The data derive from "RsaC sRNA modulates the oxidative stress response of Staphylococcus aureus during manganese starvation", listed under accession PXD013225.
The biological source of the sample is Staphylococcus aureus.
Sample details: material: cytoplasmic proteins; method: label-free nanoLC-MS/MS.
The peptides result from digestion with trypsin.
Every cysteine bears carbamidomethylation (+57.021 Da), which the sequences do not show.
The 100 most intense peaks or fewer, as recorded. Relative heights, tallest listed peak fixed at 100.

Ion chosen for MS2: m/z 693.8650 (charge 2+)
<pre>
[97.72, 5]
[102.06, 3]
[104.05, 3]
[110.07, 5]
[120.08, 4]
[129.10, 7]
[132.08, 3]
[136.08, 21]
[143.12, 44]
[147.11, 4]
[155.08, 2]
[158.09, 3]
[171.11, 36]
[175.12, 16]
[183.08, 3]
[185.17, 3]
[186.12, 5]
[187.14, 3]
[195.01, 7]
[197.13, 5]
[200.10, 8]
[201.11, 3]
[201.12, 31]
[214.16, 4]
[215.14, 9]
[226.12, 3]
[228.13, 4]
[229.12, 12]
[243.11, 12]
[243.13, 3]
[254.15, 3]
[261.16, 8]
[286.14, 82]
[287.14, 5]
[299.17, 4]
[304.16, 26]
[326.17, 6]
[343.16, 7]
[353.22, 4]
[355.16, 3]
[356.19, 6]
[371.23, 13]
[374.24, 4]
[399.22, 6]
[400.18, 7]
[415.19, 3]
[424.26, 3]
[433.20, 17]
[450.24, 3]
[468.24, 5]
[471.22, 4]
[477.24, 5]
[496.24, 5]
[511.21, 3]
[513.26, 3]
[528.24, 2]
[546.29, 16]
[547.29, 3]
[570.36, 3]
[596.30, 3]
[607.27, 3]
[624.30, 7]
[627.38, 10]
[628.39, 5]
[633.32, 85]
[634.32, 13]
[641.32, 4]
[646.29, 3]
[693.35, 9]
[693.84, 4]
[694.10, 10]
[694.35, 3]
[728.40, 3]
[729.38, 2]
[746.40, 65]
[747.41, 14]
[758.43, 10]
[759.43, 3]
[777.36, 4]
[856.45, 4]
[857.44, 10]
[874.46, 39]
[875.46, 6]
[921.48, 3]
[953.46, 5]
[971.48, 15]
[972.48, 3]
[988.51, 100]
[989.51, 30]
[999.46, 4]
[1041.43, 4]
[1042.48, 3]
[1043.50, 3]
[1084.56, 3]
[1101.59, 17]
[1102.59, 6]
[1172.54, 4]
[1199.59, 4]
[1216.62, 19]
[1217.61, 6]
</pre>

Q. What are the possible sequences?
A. GLDINQLSLEER
P(correct): 85%
Competing matches: GLDINQISLEER, probability 15%

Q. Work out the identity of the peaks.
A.
mz,ion
102.06,Imm-E
143.12,a2
158.09,y1-NH3
171.11,b2
175.12,y1
201.12,internal LS
215.14,internal LE-CO
228.13,internal IN
229.12,internal LD
243.11,internal NQ
243.13,internal LE
286.14,b3
287.14,b3 iso1
304.16,y2
343.16,internal DIN
356.19,internal INQ
371.23,a4
399.22,b4
415.19,y3-H2O
433.20,y3
471.22,internal DINQ
496.24,b5-NH3
513.26,b5
546.29,y4
547.29,y4 iso1
624.30,b6-NH3
633.32,y5
634.32,y5 iso1
641.32,b6
728.40,y6-H2O
729.38,y6-NH3
746.40,y6
747.41,y6 iso1
856.45,y7-H2O
857.44,y7-NH3
874.46,y7
875.46,y7 iso1
971.48,y8-NH3
972.48,y8-NH3 iso1
988.51,y8
989.51,y8 iso1
1084.56,y9-NH3
1101.59,y9
1102.59,y9 iso1
1199.59,y10-NH3
1216.62,y10

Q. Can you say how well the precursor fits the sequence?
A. From the calculated m/z, 693.8648, an error of +0.3 ppm follows.

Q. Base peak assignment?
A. m/z 988.51 corresponds to y8, i.e. the last 8 residues (NQLSLEER), charge 1+.

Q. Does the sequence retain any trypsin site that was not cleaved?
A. None.

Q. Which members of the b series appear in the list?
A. b2, b3, b4, b5 and b6.